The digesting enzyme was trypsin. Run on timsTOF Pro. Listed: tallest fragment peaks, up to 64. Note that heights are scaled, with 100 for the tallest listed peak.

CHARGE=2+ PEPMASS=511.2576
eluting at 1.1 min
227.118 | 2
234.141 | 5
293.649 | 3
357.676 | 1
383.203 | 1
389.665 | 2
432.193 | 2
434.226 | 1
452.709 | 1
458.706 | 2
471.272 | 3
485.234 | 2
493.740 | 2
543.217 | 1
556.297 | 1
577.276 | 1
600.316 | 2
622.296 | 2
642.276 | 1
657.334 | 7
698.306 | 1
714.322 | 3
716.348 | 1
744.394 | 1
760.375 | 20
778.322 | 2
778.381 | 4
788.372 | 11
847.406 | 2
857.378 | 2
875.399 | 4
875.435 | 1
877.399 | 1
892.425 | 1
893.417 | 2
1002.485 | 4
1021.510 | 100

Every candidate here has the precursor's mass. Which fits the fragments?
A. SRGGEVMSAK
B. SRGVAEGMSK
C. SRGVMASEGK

Which one? B, SRGVAEGMSK.

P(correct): 99%
Ions assigned: precursor at 1021.510 | y8-H2O at 760.375 | b8 at 788.372 | b7 at 657.334 | y2 at 234.141 | y8 at 778.381 | b9 at 875.399 | b5 at 471.272 | b6 at 600.316 | b2-NH3 at 227.118 | y6 at 622.296 | b9-H2O at 857.378 | b4-NH3 at 383.203